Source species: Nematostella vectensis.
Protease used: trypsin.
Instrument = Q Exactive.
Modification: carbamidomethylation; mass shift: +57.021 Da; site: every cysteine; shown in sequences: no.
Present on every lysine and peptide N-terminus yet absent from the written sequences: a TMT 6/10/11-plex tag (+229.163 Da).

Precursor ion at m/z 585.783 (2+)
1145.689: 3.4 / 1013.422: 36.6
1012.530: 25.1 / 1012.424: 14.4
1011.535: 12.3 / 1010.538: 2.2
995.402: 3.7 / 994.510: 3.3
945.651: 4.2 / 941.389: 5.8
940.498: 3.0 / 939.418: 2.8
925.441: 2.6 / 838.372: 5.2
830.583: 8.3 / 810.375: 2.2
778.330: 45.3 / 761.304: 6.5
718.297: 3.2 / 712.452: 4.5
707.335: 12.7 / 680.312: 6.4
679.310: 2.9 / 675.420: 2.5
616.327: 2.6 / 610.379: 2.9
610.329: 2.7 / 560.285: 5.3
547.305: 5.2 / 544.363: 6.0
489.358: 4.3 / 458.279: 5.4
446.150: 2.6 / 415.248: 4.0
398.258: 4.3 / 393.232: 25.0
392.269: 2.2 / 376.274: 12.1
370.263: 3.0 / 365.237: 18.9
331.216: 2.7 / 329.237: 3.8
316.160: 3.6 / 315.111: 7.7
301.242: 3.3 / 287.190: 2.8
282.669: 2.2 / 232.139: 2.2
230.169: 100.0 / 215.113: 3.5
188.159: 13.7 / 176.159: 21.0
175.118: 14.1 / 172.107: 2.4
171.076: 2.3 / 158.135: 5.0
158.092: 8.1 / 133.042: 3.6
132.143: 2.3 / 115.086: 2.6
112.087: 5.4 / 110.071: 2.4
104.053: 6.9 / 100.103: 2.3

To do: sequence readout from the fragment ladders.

The precursor has m/z 585.783 and charge 2+, which gives a neutral mass of 1169.551 Da.

The y ladder begins at 19.018 (water plus a proton) and is read from the C-terminus:
y1 175.118: +156.100 = R
y2 232.139: +57.021 = G
y(n) 778.330: +546.191 = an unassigned stretch
From the last y ion up to MH+: 392.23 = Y with the terminal +229.16

We read the b series from the N-terminus, starting from a proton (1.007):
b1 393.232: +392.225 = Y with the terminal +229.16
b3 547.305: +154.073 = a gap that could be G + P
b4 707.335: +160.030 = C(+57.02)
b5 838.372: +131.037 = M
b6 939.418: +101.046 = T
Gap between the last b ion and the whole peptide (MH+, less water): 213.13 = a gap that could be G + R, or N + V

These steps get as far as Y[154.073 Da]CMTGR, leaving the gaps open.

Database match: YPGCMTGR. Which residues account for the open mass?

PG accounts for the 154.073 gap (calc. 154.074).
Whole peptide: calculated 1169.552 Da, measured 1169.551.

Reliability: 99%
Assigned peaks:
175.118  y1 +R
232.139  y2 +G
778.330  y7
393.232  b1 +Y
547.305  b3 +PG
707.335  b4 +C
838.372  b5 +M
939.418  b6 +T
158.092  y1-NH3
215.113  y2-NH3
316.160  y3-NH3
761.304  y7-NH3
365.237  a1
810.375  a5
315.111  int(PGC)
446.150  int(PGCM)
104.053  Imm-M
112.087  Imm-R-NH3
133.042  Imm-C(cam)
230.169  cleaved tag